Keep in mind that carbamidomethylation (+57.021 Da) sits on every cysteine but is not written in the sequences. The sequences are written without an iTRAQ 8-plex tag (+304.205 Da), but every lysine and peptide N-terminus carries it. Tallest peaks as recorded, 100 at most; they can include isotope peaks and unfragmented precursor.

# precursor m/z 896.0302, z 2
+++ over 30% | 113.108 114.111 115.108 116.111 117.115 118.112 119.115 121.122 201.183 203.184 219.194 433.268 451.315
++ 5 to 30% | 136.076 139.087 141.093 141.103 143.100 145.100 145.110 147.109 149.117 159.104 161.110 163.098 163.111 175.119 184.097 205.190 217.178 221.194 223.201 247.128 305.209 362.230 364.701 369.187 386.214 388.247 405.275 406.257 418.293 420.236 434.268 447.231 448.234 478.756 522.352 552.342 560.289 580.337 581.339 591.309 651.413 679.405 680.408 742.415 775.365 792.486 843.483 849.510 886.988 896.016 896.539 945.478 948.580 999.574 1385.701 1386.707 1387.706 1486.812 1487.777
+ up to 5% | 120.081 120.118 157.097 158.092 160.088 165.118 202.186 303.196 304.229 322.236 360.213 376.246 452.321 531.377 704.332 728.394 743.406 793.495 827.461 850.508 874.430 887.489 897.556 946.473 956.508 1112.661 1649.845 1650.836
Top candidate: QFVIGVTGYAK
Confidence in the match: very strong, 99%
Also possible: none
PTMs: only the fixed ones
Monoisotopic mass: 1790.0552 Da
Bond coverage: 8 of 10
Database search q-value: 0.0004
Residues the ladder does not order: T7-Y9
Assigned peaks:
tag reporter	116.111
tag reporter	117.115
tag reporter	121.122
tag reporter	113.108
tag reporter	118.112
tag reporter	115.108
tag reporter	119.115
tag reporter	114.111
b1	433.268
y1	451.315
b2	580.337
b3	679.405
cleaved tag	305.209
b4	792.486
Imm-Y	136.076
a2	552.342
b5	849.510
y2	522.352
a3	651.413
y5	843.483
y7	999.574
b3 M+1	680.408
b2 M+1	581.339
a1	405.275
b1 M+1	434.268
b6	948.580
b4 M+1	793.495
b5 M+1	850.508
y8	1112.661
tag reporter	120.118
y1 M+1	452.321

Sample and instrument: The sample derives from Microcystis aeruginosa. Cells ground in liquid nitrogen, TCA/acetone precipitation, SDT lysis, FASP trypsin digestion, 8-plex iTRAQ labelling, pooled, SCX fractionation into 15 fractions, C18 nanoLC-MS/MS (60 min) on Q Exactive, positive mode, top-10 HCD. Digestion was done with trypsin. Instrument: Q Exactive HF (fragmentation by HCD).